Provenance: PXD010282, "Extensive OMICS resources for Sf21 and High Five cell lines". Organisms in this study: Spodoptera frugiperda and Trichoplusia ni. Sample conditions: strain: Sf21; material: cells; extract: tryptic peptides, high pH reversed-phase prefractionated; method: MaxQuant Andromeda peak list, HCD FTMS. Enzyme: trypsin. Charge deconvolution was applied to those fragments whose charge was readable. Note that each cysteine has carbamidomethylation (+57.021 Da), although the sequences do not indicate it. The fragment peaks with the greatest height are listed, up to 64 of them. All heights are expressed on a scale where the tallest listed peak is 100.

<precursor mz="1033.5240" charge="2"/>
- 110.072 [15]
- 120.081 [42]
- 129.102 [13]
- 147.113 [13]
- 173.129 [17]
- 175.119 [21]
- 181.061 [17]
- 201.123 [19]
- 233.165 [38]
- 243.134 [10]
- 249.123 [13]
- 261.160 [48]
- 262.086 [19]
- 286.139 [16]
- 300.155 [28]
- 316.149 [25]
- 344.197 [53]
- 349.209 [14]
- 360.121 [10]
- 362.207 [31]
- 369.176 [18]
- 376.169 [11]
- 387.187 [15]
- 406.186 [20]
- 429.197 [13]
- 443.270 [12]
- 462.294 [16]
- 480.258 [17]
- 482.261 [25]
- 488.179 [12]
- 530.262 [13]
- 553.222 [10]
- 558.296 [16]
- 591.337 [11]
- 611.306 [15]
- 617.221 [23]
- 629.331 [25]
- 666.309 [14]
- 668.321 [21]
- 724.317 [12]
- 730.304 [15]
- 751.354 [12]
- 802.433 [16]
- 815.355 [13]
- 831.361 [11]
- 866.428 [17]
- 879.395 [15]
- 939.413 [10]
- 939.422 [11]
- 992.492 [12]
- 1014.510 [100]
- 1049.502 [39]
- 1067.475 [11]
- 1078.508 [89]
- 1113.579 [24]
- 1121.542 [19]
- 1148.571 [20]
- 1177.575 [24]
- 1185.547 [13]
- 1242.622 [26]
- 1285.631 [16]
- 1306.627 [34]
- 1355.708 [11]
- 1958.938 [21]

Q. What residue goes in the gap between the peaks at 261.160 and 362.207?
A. The spacing comes out at 101.047. That corresponds to threonine (T), residue mass 101.048.

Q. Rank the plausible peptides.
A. LFTVDAIEVPDM[Oxidation]QELTTK
Reliability: almost certain, 99%
Could also be: nothing close

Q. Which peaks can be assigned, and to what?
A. y9-CH4SO = 1014.510 | y9 = 1078.508 | b3-H2O = 344.197 | b2 = 261.160 | immonium F = 120.081 | a2 = 233.165 | y11 = 1306.627 | b3 = 362.207 | internal-DAI = 300.155 | y11-CH4SO = 1242.622 | internal-TVD = 316.149 | b6-H2O = 629.331 | y10-CH4SO = 1113.579 | y10 = 1177.575 | internal-PDM[Oxidation]QE = 617.221 | y7 = 866.428 | y7-CH4SO = 802.433 | b5-H2O = 558.296 | y4 = 462.294 | internal-VDA = 286.139 | internal-TVDA = 387.187 | internal-PDM[Oxidation]QEL = 730.304 | y3 = 349.209 | internal-DAIE = 429.197 | y1 = 147.113 | y1-H2O = 129.102 | internal-PDM[Oxidation]Q = 488.179 | b4-H2O = 443.270 | y5 = 591.337 | y12-CH4SO = 1355.708 | internal-PDM[Oxidation] = 360.121